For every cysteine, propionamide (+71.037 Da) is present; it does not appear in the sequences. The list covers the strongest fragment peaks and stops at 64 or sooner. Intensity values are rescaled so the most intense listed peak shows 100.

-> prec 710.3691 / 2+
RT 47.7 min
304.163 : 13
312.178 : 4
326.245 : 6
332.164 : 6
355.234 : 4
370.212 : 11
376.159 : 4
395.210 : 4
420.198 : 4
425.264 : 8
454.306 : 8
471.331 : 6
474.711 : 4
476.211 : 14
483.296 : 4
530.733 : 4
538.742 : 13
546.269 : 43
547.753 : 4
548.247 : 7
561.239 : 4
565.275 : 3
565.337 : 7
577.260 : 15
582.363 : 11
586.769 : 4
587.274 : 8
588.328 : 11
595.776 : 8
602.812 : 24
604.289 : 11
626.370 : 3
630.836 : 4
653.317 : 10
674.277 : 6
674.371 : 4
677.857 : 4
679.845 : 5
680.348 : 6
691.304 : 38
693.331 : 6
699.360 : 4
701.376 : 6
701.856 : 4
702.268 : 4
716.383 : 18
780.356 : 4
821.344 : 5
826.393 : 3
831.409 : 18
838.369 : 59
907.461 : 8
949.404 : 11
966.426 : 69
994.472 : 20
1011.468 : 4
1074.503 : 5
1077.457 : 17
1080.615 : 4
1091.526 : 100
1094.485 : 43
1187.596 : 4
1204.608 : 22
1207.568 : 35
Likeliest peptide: VLLQQFNTGDER, 0.99
PTMs: none | Matched intensity: 51% | Backbone bonds with an ion: 8 of 11 | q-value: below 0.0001 | Source protein: Rap guanine nucleotide exchange factor 4 (RAPGEF4, Q8WZA2) | Protein's organism: Homo sapiens | Neutral mass: 1418.724 Da
Annotated peaks: y2+ at 304.163 | b3+ at 326.245 | internal LLQ at 355.234 | internal LQQ at 370.212 | b4+ at 454.306 | y8-H2O++ at 474.711 | y4+ at 476.211 | internal LLQQ at 483.296 | y9-H2O++ at 538.742 | y9++ at 547.753 | b5-NH3+ at 565.337 | y5+ at 577.260 | b5+ at 582.363 | y10-NH3++ at 595.776 | y10++ at 604.289 | y6-NH3+ at 674.277 | y6+ at 691.304 | p-NH3++ at 701.856 | y7-NH3+ at 821.344 | y7+ at 838.369 | y8-NH3+ at 949.404 | y8+ at 966.426 | y9-NH3+ at 1077.457 | y9+ at 1094.485 | y10+ at 1207.568

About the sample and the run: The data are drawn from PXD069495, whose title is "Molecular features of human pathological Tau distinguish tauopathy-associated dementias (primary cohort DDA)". Sample: Homo sapiens. Conditions of this sample: material: cerebral cortex; clinical group: chronic traumatic encephalopathy; extract: sarkosyl-insoluble fraction. Protease used: trypsin. The instrument in this experiment was timsTOF Pro.